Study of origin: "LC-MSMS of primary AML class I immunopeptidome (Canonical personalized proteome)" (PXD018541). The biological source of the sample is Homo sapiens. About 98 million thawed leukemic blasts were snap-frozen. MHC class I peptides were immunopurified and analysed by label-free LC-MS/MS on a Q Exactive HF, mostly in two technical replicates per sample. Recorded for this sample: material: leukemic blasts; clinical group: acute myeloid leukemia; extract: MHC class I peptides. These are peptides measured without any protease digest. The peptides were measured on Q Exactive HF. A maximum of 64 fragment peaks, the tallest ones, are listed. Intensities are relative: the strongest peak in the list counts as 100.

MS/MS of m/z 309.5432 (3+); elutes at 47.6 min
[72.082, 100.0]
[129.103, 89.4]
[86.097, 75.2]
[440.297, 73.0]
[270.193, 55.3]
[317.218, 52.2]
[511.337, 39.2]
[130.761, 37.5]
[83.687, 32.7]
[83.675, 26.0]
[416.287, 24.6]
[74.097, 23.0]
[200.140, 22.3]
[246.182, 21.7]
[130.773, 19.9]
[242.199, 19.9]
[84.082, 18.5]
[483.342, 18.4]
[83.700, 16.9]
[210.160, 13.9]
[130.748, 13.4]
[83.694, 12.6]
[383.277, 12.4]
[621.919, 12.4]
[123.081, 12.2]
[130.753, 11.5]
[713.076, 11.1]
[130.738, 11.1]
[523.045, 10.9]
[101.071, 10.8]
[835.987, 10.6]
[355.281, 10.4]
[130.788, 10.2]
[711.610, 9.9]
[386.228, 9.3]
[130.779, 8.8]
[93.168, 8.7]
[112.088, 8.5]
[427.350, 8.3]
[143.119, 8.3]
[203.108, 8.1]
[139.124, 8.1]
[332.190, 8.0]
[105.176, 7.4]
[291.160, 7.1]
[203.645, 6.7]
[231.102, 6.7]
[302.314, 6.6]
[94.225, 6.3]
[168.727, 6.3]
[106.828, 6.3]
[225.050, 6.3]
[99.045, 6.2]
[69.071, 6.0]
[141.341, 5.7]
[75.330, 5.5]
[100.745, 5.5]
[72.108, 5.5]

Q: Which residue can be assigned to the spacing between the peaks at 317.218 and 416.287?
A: With a residue mass of 99.068, valine (V) matches the gap of 99.069.

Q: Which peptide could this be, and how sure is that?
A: RILGAVAKV
Assignment confidence: 99%

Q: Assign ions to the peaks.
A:
- Imm-V, 72.082
- Imm-K-NH3, 84.082
- Imm-L/I, 86.097
- Imm-R-NH3, 112.088
- internal AK, 200.140
- a2+, 242.199
- y2+, 246.182
- b2+, 270.193
- y3+, 317.218
- a3+, 355.281
- b3+, 383.277
- y4+, 416.287
- b4+, 440.297
- a5+, 483.342
- b5+, 511.337

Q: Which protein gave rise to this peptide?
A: Vinculin (VCL, P18206), residues 823 to 831.

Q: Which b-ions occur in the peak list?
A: b2, b3, b4 and b5.

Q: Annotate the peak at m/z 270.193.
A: Identity of m/z 270.193: b2+ - the first 2 residues (RI), charge 1+.

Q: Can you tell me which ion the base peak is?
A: It is Imm-V at m/z 72.082: the immonium ion of valine.